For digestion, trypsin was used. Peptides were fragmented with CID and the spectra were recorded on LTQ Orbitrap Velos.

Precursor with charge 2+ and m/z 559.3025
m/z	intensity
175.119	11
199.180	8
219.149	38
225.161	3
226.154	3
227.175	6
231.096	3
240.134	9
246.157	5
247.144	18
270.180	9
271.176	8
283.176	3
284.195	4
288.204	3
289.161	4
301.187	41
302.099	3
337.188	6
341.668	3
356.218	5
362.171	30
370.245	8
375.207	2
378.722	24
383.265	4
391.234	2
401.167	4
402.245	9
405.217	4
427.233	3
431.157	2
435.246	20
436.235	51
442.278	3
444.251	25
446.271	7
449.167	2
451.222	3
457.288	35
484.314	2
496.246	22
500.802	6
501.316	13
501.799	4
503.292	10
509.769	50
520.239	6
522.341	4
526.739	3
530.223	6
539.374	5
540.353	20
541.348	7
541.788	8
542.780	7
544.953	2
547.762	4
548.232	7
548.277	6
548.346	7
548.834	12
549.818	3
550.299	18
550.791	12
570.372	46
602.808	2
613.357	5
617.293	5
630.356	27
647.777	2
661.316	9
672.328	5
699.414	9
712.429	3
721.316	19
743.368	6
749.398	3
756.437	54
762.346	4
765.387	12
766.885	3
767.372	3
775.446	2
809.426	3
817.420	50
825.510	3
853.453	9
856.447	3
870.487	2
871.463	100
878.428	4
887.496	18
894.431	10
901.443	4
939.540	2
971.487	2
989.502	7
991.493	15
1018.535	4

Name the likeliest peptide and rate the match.
VFDGEIRPGK (confident)

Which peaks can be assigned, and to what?
219.149 → a2
247.144 → b2
283.176 → y3-18
301.187 → y3
302.099 → internal-DGE
362.171 → b3
378.722 → y7(2+)
427.233 → y8-18(2+)
436.235 → y8(2+)
449.167 → internal-FDGE
457.288 → y4
509.769 → y9(2+)
520.239 → a5
530.223 → b5-18
548.232 → b5
550.299 → precursor-18(2+)
550.791 → precursor-17(2+)
570.372 → y5
661.316 → b6
699.414 → y6
756.437 → y7
817.420 → b7
853.453 → y8-18
871.463 → y8
971.487 → b9
1018.535 → y9

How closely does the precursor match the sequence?
We calculate m/z 559.3037, so the error is -2.1 ppm.